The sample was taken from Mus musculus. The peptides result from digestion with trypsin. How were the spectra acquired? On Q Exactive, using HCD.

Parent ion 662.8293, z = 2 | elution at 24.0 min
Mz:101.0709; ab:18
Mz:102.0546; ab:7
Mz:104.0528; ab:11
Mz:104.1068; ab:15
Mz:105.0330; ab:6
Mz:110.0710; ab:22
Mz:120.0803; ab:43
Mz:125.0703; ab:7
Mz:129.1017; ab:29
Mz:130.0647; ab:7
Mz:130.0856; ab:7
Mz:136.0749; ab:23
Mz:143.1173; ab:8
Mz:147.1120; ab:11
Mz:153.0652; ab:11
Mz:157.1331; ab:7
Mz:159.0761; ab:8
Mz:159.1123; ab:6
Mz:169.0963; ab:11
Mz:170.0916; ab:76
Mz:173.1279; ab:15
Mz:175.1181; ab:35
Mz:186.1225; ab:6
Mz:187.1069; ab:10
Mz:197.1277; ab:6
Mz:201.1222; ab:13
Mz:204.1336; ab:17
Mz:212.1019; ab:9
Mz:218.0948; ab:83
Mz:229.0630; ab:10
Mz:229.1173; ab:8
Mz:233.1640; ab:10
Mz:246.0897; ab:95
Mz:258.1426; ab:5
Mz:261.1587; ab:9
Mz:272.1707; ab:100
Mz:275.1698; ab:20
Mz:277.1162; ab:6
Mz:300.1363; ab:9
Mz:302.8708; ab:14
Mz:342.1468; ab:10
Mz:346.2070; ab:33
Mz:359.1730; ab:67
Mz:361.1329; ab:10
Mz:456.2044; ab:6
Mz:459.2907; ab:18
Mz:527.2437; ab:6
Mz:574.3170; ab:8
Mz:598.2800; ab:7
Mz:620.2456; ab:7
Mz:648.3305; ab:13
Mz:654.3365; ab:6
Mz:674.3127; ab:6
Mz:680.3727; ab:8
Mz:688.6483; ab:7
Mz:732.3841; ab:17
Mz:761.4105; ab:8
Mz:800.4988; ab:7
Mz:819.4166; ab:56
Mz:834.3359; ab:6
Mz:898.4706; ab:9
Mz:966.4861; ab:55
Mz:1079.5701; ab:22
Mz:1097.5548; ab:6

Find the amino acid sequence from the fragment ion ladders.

The precursor at m/z 662.8293 with charge 2+ has a neutral mass of 1323.644 Da.

y series, C-terminal residue first, counted from water plus a proton (19.018):
y1 147.1120: +128.0942 = K
y2 204.1336: +57.0216 = G
y3 275.1698: +71.0362 = A
y4 346.2070: +71.0372 = A
y5 459.2907: +113.0837 = L/I
y6 574.3170: +115.0263 = possibly D
y8 732.3841: +158.0671 = a gap that fits A + S, or G + T (order open)
y9 819.4166: +87.0325 = S
y10 966.4861: +147.0695 = F
y11 1079.5701: +113.0840 = L/I
Final y -> MH+: 245.08 = a gap that fits M + N (order open)

b series from the N-terminal end, starting value H+ (1.007):
b2 246.0897: +245.0824 = a gap that fits M + N (order open)
b3 359.1730: +113.0833 = L/I

Sequence with mass gaps: <245.0824>LFS<158.0671><115.0263>LAAGK. L is written for L/I.

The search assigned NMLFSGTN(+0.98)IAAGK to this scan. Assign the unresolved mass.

245.0824 Da is NM, whose residues add up to 245.083.
158.0671 Da is GT, whose residues add up to 158.069.
115.0263 Da is N(+0.98), whose residues add up to 115.027.
The whole peptide comes to 1323.649 Da, against 1323.644 measured.

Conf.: 99%
Ions assigned: 147.11 y1, 204.13 y2, 275.17 y3, 346.21 y4, 459.29 y5, 574.32 y6, 732.38 y8, 819.42 y9, 966.49 y10, 1079.57 y11, 246.09 b2, 359.17 b3, 129.10 y1-H2O, 130.09 y1-NH3, 186.12 y2-H2O, 187.11 y2-NH3, 258.14 y3-NH3, 229.06 b2-NH3, 342.15 b3-NH3, 218.09 a2, 159.08 int. GT, 201.12 int. N(+0.98)I-CO, 229.12 int. N(+0.98)I, 233.16 int. LF-CO, 261.16 int. LF, 361.13 int. SGTN(+0.98), 104.05 immonium M, 120.08 immonium F